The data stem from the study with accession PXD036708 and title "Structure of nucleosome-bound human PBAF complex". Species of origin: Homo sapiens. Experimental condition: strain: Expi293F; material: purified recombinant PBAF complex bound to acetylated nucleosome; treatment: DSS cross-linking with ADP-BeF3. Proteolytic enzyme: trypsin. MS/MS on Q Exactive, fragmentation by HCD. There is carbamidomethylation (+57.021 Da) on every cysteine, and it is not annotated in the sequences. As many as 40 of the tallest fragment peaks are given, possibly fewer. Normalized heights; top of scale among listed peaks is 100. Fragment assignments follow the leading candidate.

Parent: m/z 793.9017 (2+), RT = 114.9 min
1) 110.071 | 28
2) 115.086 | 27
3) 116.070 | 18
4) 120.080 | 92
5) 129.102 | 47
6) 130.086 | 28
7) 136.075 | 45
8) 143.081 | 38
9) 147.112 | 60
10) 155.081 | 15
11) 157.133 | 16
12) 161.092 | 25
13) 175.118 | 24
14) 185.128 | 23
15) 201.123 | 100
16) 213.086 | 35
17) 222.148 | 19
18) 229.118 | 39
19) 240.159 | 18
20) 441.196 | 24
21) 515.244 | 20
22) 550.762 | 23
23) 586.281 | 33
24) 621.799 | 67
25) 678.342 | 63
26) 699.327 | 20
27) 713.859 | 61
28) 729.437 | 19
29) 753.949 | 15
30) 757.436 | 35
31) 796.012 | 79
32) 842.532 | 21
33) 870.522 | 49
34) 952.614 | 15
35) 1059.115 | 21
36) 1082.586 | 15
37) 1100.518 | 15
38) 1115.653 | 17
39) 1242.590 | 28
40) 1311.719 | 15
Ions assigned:
y2-H2O	143.08
y2	161.09
a2	201.12
b2	229.12
b7	699.33
b12	1100.52
b14	1242.59
Likeliest peptide: DIGEGNLSTAAAAALAAA
Chance of being right: 0.90
Not ruled out: nothing close
Mods: none
Formula: C66H111N19O26
Error: -3.7 ppm
Share of listed intensity explained: 20%
Bond coverage: 5 of 17
Species: Homo sapiens
Observed mass: 1585.789 Da
Order not fixed by the main ion series: D1-I2, G3-L7, S8-A12, L15-A16